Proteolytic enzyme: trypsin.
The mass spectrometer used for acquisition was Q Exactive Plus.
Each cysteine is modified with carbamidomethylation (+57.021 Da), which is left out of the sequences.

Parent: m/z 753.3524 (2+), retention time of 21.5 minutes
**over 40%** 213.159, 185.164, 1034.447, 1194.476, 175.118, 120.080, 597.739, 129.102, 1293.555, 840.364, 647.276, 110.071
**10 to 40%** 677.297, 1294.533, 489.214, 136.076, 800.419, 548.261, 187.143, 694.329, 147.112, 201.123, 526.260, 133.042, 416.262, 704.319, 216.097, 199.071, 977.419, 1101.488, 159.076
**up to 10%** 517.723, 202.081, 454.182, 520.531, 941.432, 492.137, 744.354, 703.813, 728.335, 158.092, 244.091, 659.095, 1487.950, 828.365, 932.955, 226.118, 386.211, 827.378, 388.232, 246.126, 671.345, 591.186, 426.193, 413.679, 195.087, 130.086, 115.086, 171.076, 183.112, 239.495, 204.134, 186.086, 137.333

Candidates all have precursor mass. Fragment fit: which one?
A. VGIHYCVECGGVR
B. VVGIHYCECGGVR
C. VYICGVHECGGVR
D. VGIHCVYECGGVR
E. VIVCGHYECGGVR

Select E (VIVCGHYECGGVR). Ion types: b and y; matched: 5 for A, 5 for B, 5 for C, 6 for D and 15 for E.

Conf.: 99%
Peak labels: 175.118 y1; 388.232 y4; 548.261 y5; 677.297 y6; 840.364 y7; 977.419 y8; 489.214 y8^2; 1034.447 y9; 517.723 y9^2; 1194.476 y10; 597.739 y10^2; 1293.555 y11; 647.276 y11^2; 703.813 y12^2; 213.159 b2; 158.092 y1-NH3; 185.164 a2; 744.354 p-H2O^2; 195.087 internal GH; 454.182 internal VCGH; 110.071 Imm-H; 133.042 Imm-C(cam); 136.076 Imm-Y; 704.319 y12^2 M+1